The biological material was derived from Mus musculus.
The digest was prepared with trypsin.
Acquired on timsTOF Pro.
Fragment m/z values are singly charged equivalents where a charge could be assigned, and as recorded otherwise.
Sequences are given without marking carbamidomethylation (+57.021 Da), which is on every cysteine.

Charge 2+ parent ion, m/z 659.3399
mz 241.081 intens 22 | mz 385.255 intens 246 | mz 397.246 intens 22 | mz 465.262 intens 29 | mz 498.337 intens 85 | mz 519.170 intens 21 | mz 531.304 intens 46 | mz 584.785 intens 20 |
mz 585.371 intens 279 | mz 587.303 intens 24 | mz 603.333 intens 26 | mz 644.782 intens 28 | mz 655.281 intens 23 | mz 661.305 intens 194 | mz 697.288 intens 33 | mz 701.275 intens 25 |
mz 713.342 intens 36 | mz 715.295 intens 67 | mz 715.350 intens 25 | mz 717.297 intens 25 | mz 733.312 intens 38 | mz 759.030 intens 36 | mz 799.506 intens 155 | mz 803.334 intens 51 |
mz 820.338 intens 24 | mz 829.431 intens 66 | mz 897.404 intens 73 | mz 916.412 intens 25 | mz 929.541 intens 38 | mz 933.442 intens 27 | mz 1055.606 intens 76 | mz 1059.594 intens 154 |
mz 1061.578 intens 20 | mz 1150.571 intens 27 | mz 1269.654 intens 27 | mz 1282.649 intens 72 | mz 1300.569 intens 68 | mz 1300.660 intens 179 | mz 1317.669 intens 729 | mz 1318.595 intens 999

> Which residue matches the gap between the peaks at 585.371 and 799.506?
Gap 214.135: lysine (K) with hydroxyisobutyrylation, residue mass 214.132.

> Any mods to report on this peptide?
Yes. To report: hydroxyisobutyrylation on K5.

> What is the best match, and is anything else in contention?
#1 EEMEK(+86.04)SLPIR - 0.90

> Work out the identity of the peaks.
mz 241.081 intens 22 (b2-18) | mz 385.255 intens 246 (y3) | mz 397.246 intens 22 (?) | mz 465.262 intens 29 (?) | mz 498.337 intens 85 (y4) | mz 519.170 intens 21 (b4) | mz 531.304 intens 46 (?) | mz 584.785 intens 20 (?) |
mz 585.371 intens 279 (y5) | mz 587.303 intens 24 (?) | mz 603.333 intens 26 (?) | mz 644.782 intens 28 (?) | mz 655.281 intens 23 (?) | mz 661.305 intens 194 (?) | mz 697.288 intens 33 (?) | mz 701.275 intens 25 (?) |
mz 713.342 intens 36 (?) | mz 715.295 intens 67 (b5-18) | mz 715.350 intens 25 (?) | mz 717.297 intens 25 (?) | mz 733.312 intens 38 (b5) | mz 759.030 intens 36 (?) | mz 799.506 intens 155 (y6) | mz 803.334 intens 51 (?) |
mz 820.338 intens 24 (b6) | mz 829.431 intens 66 (?) | mz 897.404 intens 73 (?) | mz 916.412 intens 25 (b7-17) | mz 929.541 intens 38 (?) | mz 933.442 intens 27 (b7) | mz 1055.606 intens 76 (?) | mz 1059.594 intens 154 (y8) |
mz 1061.578 intens 20 (?) | mz 1150.571 intens 27 (?) | mz 1269.654 intens 27 (?) | mz 1282.649 intens 72 (?) | mz 1300.569 intens 68 (?) | mz 1300.660 intens 179 (?) | mz 1317.669 intens 729 (precursor) | mz 1318.595 intens 999 (?)

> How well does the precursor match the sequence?
Theoretical m/z = 659.3396, thus error = +0.5 ppm.

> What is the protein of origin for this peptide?
Dematin (Dmtn, Q9WV69), residues 255 to 264.

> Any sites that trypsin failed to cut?
Missed cleavages: none.